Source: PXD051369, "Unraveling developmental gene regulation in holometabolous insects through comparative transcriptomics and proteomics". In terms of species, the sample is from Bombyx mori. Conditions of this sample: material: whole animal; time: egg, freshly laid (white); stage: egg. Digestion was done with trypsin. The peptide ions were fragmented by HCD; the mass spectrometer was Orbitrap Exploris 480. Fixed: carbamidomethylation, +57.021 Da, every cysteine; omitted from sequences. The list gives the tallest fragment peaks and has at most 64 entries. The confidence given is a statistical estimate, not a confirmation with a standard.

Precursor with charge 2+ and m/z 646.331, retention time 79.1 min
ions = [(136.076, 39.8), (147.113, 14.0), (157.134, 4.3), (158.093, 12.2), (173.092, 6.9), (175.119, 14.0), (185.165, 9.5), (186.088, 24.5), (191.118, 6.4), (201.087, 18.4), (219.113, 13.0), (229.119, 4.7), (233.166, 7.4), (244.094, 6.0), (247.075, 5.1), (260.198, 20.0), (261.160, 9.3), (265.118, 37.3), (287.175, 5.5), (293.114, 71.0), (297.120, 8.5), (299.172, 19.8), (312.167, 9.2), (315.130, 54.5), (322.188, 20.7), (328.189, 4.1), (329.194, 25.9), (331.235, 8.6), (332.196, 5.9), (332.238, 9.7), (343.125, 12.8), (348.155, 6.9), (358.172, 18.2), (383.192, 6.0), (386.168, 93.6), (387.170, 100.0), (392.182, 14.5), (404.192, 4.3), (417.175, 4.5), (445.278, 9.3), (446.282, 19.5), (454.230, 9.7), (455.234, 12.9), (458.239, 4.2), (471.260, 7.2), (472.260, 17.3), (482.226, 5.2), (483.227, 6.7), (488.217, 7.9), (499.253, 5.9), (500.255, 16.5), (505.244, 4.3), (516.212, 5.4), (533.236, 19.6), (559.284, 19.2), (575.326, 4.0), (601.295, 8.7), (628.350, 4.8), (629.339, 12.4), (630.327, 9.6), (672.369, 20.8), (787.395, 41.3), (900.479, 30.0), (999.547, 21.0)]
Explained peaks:
  175.119 y1
  329.194 y3
  458.239 y4
  559.284 y5
  672.369 y6
  787.395 y7
  900.479 y8
  999.547 y9
  293.114 b2
  392.182 b3
  158.093 y1-17
  312.167 y3-17
  265.118 a2
  328.189 internal-VID
  136.076 Y immonium
Candidate peptides: {"YEVIDITEPGR": "99%"}
Modified residues: none
Formula: C57H90N14O20
Calculated mass: 1290.6456 Da
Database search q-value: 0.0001
Order not shown by the fragments: Y1-E2, P9-G10